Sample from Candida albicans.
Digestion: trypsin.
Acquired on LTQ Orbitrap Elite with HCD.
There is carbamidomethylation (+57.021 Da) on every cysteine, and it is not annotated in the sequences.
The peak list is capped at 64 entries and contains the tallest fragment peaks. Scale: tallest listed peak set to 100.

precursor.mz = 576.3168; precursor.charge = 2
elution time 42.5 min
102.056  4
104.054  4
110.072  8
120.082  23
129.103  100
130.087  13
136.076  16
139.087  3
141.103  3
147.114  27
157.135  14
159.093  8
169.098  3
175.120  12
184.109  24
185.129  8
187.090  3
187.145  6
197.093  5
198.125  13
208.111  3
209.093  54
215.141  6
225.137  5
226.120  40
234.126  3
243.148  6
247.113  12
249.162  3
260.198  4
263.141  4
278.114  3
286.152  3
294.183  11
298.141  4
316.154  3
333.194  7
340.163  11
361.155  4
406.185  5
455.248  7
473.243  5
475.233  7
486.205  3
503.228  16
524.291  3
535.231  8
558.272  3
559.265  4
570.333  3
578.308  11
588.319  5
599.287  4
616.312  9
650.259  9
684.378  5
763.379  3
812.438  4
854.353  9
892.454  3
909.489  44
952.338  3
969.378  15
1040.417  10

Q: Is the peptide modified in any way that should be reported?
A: None.

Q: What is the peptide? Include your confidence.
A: NKPQNYLFK (confidence 99%)

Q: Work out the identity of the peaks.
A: y1-H2O = 129.103 | y7 = 909.489 | b2-NH3 = 226.120 | y1 = 147.114 | immonium F = 120.082 | immonium Y = 136.076 | internal-PQNY = 503.228 | y1-NH3 = 130.087 | y2 = 294.183 | internal-PQN = 340.163 | internal-PQNYL = 616.312 | y7²⁺ = 455.248 | b2 = 243.148 | y5 = 684.378 | b2-H2O = 225.137 | y6 = 812.438 | y4 = 570.333 | internal-PQNYLF = 763.379 | y7-NH3 = 892.454

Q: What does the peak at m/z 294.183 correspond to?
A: m/z 294.183 is labelled y2, which refers to the last 2 residues (FK), charge 1+.

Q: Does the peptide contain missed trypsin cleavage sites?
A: No.

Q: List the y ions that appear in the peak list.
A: y1, y2, y4, y5, y6 and y7.

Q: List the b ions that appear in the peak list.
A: b2.